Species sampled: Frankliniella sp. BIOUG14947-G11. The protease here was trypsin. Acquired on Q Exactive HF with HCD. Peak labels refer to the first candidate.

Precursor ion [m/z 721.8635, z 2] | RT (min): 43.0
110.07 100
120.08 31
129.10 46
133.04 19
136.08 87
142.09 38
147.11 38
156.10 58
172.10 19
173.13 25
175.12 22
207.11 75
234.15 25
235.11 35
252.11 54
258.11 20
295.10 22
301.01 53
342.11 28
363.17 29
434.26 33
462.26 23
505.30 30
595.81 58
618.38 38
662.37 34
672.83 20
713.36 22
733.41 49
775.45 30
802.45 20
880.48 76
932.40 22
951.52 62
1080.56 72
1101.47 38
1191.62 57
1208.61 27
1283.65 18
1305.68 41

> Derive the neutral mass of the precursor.
That works out to 1441.712 Da: (m/z − 1.00728) × 2.

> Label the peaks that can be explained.
147.11 -> y1; 234.15 -> y2; 434.26 -> y3; 505.30 -> y4; 618.38 -> y5; 733.41 -> y6; 880.48 -> y7; 951.52 -> y8; 1080.56 -> y9; 1208.61 -> y10; 235.11 -> b2; 363.17 -> b3; 129.10 -> y1-H2O; 595.81 -> y10-H2O^2; 207.11 -> a2; 258.11 -> QE internal; 120.08 -> imm F; 136.08 -> imm Y

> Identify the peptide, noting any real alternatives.
AYQEAFDIAK[Lactyl]SK
Conf.: good

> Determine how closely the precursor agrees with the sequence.
Error +2.5 ppm vs. calculated m/z 721.8617.

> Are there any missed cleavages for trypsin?
Zero missed sites.

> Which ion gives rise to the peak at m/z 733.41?
The ion observed at m/z 733.41 is y6. It represents the last 6 residues (DIAKSK), charge 1+.

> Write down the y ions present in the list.
y1, y2, y3, y4, y5, y6, y7, y8, y9 and y10.